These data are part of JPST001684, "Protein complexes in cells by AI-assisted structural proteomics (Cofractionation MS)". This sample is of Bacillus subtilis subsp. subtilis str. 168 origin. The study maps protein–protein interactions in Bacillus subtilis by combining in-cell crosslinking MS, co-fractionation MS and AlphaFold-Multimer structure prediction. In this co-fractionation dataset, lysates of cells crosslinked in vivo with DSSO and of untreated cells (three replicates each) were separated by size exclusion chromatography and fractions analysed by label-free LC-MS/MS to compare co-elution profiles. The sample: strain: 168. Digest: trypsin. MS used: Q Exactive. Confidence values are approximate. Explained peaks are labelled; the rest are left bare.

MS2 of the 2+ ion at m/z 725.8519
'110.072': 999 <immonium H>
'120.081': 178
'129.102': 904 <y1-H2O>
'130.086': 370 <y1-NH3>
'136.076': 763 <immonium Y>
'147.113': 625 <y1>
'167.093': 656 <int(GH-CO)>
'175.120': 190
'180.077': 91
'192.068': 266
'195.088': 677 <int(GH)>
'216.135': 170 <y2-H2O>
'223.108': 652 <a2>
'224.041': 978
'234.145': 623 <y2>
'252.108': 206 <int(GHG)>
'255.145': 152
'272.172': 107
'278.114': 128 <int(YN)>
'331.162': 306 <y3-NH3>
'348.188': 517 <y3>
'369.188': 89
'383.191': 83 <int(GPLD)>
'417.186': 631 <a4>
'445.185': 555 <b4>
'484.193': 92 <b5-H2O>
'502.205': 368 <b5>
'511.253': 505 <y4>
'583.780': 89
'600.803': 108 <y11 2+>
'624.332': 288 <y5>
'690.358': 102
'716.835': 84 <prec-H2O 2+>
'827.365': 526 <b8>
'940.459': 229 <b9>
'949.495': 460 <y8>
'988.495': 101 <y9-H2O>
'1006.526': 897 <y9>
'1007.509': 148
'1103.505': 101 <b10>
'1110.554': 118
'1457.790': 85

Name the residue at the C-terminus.
K = lysine.

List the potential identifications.
* SYGHGPLDIYNSK, probability 99%

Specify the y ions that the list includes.
y1, y2, y3, y4, y5, y8, y9 and y11.

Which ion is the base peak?
The ion immonium H accounts for m/z 110.072: the immonium ion of histidine.

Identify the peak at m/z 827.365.
At m/z 827.365: b8, corresponding to the first 8 residues (SYGHGPLD), charge 1+.

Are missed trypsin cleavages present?
No site was missed.